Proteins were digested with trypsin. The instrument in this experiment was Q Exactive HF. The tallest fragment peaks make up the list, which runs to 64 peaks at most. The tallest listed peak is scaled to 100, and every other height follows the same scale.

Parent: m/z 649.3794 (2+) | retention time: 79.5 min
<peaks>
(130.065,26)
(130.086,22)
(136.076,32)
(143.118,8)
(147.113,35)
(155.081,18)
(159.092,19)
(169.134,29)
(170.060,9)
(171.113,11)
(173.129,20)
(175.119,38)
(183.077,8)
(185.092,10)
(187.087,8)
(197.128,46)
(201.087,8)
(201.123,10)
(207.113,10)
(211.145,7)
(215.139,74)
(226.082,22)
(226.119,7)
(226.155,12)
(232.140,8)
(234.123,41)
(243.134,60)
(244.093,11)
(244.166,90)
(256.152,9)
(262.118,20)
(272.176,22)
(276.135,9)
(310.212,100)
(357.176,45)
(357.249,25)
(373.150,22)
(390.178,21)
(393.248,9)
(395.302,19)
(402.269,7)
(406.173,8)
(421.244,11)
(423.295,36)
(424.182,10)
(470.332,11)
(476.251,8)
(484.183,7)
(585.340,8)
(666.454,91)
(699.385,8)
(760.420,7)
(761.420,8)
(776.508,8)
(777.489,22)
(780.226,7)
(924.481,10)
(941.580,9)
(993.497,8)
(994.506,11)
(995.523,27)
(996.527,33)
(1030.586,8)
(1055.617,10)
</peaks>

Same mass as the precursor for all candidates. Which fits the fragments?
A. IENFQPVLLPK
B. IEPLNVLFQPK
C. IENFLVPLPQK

A, peptide IENFQPVLLPK.

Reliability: very high
Peak labels:
130.09,y1-NH3
147.11,y1
215.14,a2
226.16,y2-H2O
243.13,b2
244.17,y2
310.21,int PVL
357.18,b3
357.25,y3
390.18,int NFQ
423.30,int PVLL
470.33,y4
666.45,y6
777.49,y7-NH3
924.48,b8-NH3
941.58,y8
1055.62,y9